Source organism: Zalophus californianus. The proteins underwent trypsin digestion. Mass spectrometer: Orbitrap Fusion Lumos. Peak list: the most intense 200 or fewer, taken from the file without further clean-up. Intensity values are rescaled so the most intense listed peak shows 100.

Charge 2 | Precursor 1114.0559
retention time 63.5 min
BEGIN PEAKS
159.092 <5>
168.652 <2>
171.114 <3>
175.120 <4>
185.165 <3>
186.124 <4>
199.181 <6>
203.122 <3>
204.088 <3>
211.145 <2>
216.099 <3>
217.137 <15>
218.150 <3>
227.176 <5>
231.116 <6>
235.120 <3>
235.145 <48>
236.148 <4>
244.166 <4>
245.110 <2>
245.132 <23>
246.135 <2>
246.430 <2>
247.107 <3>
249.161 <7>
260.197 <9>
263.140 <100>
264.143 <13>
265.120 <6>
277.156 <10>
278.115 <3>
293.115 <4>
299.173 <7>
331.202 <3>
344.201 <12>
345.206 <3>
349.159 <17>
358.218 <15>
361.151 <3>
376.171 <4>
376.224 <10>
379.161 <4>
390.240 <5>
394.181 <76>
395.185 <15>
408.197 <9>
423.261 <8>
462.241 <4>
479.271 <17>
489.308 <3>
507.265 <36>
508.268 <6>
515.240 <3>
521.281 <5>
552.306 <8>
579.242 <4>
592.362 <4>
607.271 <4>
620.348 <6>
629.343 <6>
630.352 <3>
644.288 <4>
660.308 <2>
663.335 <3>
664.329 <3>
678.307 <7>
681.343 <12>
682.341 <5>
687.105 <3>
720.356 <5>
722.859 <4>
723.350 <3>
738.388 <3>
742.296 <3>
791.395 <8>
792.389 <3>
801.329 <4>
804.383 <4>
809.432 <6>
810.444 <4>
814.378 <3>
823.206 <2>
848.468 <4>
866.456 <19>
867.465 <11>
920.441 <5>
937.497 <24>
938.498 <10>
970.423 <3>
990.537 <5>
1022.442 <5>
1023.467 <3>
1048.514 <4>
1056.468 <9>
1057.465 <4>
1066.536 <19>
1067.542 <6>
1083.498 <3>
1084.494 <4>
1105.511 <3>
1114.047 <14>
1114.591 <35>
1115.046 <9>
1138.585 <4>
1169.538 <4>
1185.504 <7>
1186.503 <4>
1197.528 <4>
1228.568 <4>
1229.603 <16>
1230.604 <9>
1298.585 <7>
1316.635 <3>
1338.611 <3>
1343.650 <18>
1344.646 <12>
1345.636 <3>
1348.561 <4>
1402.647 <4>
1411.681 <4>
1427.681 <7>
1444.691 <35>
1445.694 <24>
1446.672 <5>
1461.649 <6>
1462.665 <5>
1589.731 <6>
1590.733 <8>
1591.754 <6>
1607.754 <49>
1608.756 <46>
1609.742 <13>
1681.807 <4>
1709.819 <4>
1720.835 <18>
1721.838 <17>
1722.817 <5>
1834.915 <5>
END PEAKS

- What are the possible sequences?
  YVMLIYTNYEAGKEEYLK
Match confidence: 99%

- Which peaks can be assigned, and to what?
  {"186.124": "int(GK)", "199.181": "int(LI-CO)", "203.122": "int(VM-CO)", "216.099": "int(TN)", "227.176": "int(LI)", "231.116": "int(VM)", "235.145": "a2", "236.148": "a2 isotope", "245.132": "b2-H2O", "246.135": "b2-H2O isotope", "247.107": "int(YT-H2O)", "249.161": "int(IY-CO)", "260.197": "y2", "263.140": "b2", "264.143": "b2 isotope", "265.120": "int(YT)", "277.156": "int(IY)", "278.115": "int(NY)", "293.115": "int(YE)", "344.201": "int(VML)", "345.206": "int(VML) isotope", "358.218": "int(MLI)", "361.151": "int(YTN-H2O)", "376.171": "b3-H2O", "379.161": "int(YTN)", "390.240": "int(LIY)", "394.181": "b3", "395.185": "b3 isotope", "423.261": "y3", "479.271": "a4", "507.265": "b4", "508.268": "b4 isotope", "521.281": "int(MLIY)", "552.306": "y4", "620.348": "b5", "663.335": "y5-H2O", "664.329": "y5-NH3", "681.343": "y5", "682.341": "y5 isotope", "722.859": "y12++", "804.383": "y13++", "809.432": "y6", "848.468": "y7-H2O", "866.456": "y7", "867.465": "y7 isotope", "937.497": "y8", "938.498": "y8 isotope", "1048.514": "y9-H2O", "1066.536": "y9", "1067.542": "y9 isotope", "1114.047": "precursor++", "1229.603": "y10", "1230.604": "y10 isotope", "1343.650": "y11", "1344.646": "y11 isotope", "1427.681": "y12-NH3", "1444.691": "y12", "1445.694": "y12 isotope", "1589.731": "y13-H2O", "1590.733": "y13-NH3", "1607.754": "y13", "1608.756": "y13 isotope", "1720.835": "y14", "1721.838": "y14 isotope"}